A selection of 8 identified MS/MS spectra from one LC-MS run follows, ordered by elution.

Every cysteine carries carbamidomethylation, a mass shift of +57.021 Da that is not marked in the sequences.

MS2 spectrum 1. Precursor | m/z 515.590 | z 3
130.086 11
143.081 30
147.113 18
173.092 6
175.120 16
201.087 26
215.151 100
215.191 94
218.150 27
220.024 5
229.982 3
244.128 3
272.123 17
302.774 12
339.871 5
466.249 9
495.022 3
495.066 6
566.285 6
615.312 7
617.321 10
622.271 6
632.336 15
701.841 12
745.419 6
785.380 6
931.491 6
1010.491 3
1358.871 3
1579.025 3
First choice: AAAEAAEADKAAAGEAK (confidence 90%)
Peak assignments:
130.086 11 y1-NH3+
143.081 30 b2+
147.113 18 y1+
173.092 6 unknown
175.120 16 unknown
201.087 26 unknown
215.151 100 unknown
215.191 94 unknown
218.150 27 y2+
220.024 5 unknown
229.982 3 unknown
244.128 3 unknown
272.123 17 AAE internal
302.774 12 unknown
339.871 5 unknown
466.249 9 y10++
495.022 3 unknown
495.066 6 unknown
566.285 6 y12++
615.312 7 unknown
617.321 10 y7+
622.271 6 unknown
632.336 15 unknown
701.841 12 y15++
745.419 6 y8+
785.380 6 unknown
931.491 6 y10+
1010.491 3 unknown
1358.871 3 unknown
1579.025 3 unknown

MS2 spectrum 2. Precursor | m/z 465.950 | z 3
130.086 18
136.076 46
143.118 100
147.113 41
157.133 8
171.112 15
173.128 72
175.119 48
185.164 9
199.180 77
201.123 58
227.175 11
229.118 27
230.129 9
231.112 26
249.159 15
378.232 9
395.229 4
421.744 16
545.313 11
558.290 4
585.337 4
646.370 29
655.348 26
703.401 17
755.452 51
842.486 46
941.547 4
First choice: IIDLVSPIGKGQR (confidence 99%)
Peak assignments:
130.086 18 unknown
136.076 46 unknown
143.118 100 unknown
147.113 41 unknown
157.133 8 unknown
171.112 15 unknown
173.128 72 unknown
175.119 48 y1+
185.164 9 unknown
199.180 77 a2+
201.123 58 unknown
227.175 11 b2+
229.118 27 unknown
230.129 9 unknown
231.112 26 unknown
249.159 15 unknown
378.232 9 y7++
395.229 4 unknown
421.744 16 y8++
545.313 11 y5+
558.290 4 unknown
585.337 4 y11++
646.370 29 unknown
655.348 26 unknown
703.401 17 unknown
755.452 51 y7+
842.486 46 y8+
941.547 4 y9+

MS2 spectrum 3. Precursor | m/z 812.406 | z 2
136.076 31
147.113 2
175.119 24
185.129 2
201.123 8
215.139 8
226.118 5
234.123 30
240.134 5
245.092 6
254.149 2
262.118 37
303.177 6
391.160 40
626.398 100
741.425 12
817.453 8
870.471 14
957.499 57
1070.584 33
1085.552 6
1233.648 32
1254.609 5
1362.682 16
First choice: NFEYLSEDPLLAGR (confidence 99%)
Peak assignments:
136.076 31 immonium Y
147.113 2 unknown
175.119 24 y1+
185.129 2 LA internal
201.123 8 LS internal
215.139 8 unknown
226.118 5 unknown
234.123 30 a2+
240.134 5 unknown
245.092 6 b2-NH3+
254.149 2 unknown
262.118 37 b2+
303.177 6 y3+
391.160 40 b3+
626.398 100 y6+
741.425 12 y7+
817.453 8 unknown
870.471 14 y8+
957.499 57 y9+
1070.584 33 y10+
1085.552 6 unknown
1233.648 32 y11+
1254.609 5 unknown
1362.682 16 y12+

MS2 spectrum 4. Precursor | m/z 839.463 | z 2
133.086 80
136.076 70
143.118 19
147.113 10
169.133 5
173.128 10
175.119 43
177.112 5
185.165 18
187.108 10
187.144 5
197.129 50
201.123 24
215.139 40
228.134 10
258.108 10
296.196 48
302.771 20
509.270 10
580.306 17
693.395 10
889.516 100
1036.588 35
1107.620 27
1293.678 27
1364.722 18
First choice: LTVAGEAFPVLAGSAFK (confidence 99%)
Peak assignments:
133.086 80 unknown
136.076 70 unknown
143.118 19 unknown
147.113 10 y1+
169.133 5 unknown
173.128 10 TV-CO internal
175.119 43 unknown
177.112 5 unknown
185.165 18 unknown
187.108 10 unknown
187.144 5 a2+
197.129 50 b2-H2O+
201.123 24 TV internal
215.139 40 b2+
228.134 10 VAG internal
258.108 10 AGE internal
296.196 48 b3-H2O+
302.771 20 unknown
509.270 10 y5+
580.306 17 y6+
693.395 10 y7+
889.516 100 y9+
1036.588 35 y10+
1107.620 27 y11+
1293.678 27 y13+
1364.722 18 y14+

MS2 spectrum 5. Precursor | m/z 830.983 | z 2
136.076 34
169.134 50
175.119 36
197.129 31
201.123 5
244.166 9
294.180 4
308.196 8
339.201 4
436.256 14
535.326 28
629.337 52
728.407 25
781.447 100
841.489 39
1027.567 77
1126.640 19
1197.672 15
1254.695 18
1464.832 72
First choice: VPPLGAVWLAPASQVR (confidence 99%)
Peak assignments:
136.076 34 unknown
169.134 50 a2+
175.119 36 y1+
197.129 31 b2+
201.123 5 unknown
244.166 9 unknown
294.180 4 b3+
308.196 8 PPL internal
339.201 4 PLGA internal
436.256 14 PPLGA internal
535.326 28 b6+
629.337 52 unknown
728.407 25 y7+
781.447 100 y15++
841.489 39 y8+
1027.567 77 y9+
1126.640 19 y10+
1197.672 15 y11+
1254.695 18 y12+
1464.832 72 y14+

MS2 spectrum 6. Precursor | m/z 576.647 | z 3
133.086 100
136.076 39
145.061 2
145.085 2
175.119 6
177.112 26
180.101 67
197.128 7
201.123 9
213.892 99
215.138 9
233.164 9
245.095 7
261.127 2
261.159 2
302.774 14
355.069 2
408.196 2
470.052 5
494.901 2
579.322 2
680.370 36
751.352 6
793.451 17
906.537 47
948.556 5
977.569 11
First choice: IM[Oxidation]FPM[Oxidation]VALLTEFRK (confidence 99%)
Peak assignments:
133.086 100 unknown
136.076 39 unknown
145.061 2 unknown
145.085 2 unknown
175.119 6 unknown
177.112 26 unknown
180.101 67 unknown
197.128 7 b2-CH4SO+
201.123 9 unknown
213.892 99 unknown
215.138 9 unknown
233.164 9 unknown
245.095 7 unknown
261.127 2 b2+
261.159 2 unknown
302.774 14 unknown
355.069 2 unknown
408.196 2 b3+
470.052 5 unknown
494.901 2 unknown
579.322 2 y4+
680.370 36 y5+
751.352 6 b6+
793.451 17 y6+
906.537 47 y7+
948.556 5 unknown
977.569 11 y8+

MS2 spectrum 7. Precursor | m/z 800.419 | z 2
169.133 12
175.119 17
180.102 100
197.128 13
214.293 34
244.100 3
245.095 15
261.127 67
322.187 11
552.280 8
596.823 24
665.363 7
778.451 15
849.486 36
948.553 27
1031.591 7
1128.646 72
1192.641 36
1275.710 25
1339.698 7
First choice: IM[Oxidation]FPM[Oxidation]VALLTEFR (confidence 99%)
Peak assignments:
169.133 12 unknown
175.119 17 y1+
180.102 100 unknown
197.128 13 b2-CH4SO+
214.293 34 unknown
244.100 3 unknown
245.095 15 PM[Oxidation] internal
261.127 67 b2+
322.187 11 y2+
552.280 8 y4+
596.823 24 y10++
665.363 7 y5+
778.451 15 y6+
849.486 36 y7+
948.553 27 y8+
1031.591 7 y9-CH4SO+
1128.646 72 y10-CH4SO+
1192.641 36 y10+
1275.710 25 y11-CH4SO+
1339.698 7 y11+

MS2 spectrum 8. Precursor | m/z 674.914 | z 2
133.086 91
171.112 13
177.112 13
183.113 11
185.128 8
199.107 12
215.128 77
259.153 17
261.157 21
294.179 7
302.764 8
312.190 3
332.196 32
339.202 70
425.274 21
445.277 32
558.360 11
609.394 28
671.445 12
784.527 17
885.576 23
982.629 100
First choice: [Gln->pyro-Glu]-QVGVPTILIALNK (confidence 99%)
Peak assignments:
133.086 91 unknown
171.112 13 unknown
177.112 13 unknown
183.113 11 a2+
185.128 8 unknown
199.107 12 unknown
215.128 77 unknown
259.153 17 unknown
261.157 21 y2+
294.179 7 PTI-H2O internal
302.764 8 unknown
312.190 3 PTI internal
332.196 32 unknown
339.202 70 unknown
425.274 21 PTIL internal
445.277 32 y4+
558.360 11 y5+
609.394 28 PTILIA internal
671.445 12 y6+
784.527 17 y7+
885.576 23 y8+
982.629 100 y9+

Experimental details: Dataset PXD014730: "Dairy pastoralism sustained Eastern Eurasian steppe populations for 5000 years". The sample: organism: Homo sapiens (ancient); material: dental calculus; extract: demineralized, SP3 protein extraction. Proteins were digested with trypsin. The instrument in this experiment was Q Exactive.